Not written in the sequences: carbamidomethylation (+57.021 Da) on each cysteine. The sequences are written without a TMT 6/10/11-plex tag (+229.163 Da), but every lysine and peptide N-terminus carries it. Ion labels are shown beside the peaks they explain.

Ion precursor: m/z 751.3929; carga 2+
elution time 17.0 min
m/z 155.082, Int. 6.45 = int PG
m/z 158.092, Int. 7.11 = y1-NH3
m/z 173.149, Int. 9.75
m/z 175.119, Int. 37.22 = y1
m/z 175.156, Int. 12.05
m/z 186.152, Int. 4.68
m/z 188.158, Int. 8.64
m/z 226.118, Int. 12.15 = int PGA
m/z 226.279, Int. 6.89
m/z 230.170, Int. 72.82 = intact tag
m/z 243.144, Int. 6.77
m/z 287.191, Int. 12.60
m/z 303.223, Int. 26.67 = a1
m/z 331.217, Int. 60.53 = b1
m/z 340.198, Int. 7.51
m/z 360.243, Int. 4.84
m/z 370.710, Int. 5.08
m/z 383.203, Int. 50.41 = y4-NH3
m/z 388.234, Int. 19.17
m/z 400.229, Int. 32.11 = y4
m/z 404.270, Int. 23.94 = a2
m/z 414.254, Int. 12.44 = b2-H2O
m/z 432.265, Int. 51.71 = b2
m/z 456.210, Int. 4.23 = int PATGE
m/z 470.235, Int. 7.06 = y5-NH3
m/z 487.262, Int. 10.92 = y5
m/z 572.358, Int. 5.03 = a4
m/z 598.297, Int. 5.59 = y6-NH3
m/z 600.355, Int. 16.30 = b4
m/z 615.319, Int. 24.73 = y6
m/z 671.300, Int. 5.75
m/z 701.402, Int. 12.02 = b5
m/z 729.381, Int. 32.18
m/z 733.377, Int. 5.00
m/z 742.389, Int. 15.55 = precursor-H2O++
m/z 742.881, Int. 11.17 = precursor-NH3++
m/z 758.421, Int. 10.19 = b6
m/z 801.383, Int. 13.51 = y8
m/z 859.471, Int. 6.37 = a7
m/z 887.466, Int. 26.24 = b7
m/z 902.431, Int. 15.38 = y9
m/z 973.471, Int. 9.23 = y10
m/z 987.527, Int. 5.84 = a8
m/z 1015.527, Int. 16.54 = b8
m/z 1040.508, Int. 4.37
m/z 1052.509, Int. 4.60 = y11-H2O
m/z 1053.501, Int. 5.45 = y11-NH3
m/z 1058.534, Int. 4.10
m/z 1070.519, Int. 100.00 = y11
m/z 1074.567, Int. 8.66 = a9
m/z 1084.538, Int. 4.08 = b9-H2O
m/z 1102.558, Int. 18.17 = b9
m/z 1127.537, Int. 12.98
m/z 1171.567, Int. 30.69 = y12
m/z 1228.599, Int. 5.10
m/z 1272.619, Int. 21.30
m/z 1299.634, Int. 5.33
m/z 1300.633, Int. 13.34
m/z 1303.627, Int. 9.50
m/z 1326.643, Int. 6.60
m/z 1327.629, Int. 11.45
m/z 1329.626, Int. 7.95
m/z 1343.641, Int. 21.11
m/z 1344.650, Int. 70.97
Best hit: TTPATGEQSPGAR
P(correct): 99%
Elemental formula: C59[13C]4H105N18[15N]O23 | Error: -1.5 ppm | Share of listed intensity explained: 70% | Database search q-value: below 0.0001 | Precursor neutral mass: 1500.771 Da

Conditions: The biological material was derived from Homo sapiens. Sample details: strain: SaOS-2; material: osteosarcoma cells; tmt mix: MST4 overexpression and empty vector control, three replicates each. enzyme=trypsin. The fragmentation method was HCD, and the measurements were made on Orbitrap Fusion.